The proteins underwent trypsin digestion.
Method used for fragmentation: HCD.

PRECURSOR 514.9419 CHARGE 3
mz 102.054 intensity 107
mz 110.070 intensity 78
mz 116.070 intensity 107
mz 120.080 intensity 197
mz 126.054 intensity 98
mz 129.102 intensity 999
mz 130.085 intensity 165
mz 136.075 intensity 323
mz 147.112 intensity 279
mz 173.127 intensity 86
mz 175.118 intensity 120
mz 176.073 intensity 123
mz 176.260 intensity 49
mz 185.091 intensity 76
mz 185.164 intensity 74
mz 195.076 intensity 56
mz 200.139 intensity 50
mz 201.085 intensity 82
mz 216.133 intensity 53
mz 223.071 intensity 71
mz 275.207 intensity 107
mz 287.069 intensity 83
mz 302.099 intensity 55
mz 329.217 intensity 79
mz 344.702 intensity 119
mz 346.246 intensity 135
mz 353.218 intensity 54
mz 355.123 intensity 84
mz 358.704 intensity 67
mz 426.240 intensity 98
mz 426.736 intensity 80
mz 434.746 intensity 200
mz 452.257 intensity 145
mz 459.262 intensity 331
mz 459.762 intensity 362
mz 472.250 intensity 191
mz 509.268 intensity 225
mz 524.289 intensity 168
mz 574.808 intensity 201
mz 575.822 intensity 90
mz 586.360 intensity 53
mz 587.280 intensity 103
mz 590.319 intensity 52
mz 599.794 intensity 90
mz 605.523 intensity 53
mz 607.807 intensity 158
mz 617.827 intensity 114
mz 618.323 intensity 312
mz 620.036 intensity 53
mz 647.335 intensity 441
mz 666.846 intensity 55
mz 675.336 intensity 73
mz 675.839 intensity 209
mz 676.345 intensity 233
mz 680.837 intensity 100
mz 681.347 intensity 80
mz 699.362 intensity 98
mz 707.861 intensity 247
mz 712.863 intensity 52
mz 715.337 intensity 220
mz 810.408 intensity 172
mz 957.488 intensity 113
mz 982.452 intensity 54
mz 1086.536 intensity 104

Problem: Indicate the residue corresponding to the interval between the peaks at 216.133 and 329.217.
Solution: Between the peaks lies a gap of 113.084, matching leucine or isoleucine (L/I), for which the residue mass is 113.084.

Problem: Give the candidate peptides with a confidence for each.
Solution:
  KSLKEFYGEDAKK: 0.99

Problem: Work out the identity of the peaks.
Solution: 102.054 is E immonium | 120.080 is F immonium | 129.102 is y1-18 | 130.085 is y1-17 | 136.075 is Y immonium | 147.112 is y1 | 216.133 is b2 | 275.207 is y2 | 302.099 is GED internal | 329.217 is b3 | 346.246 is y3 | 358.704 is b6-17(2+) | 509.268 is precursor-17(3+) | 586.360 is b5 | 590.319 is y5 | 607.807 is y10(2+) | 647.335 is y6 | 699.362 is y12-17(2+) | 707.861 is y12(2+) | 810.408 is y7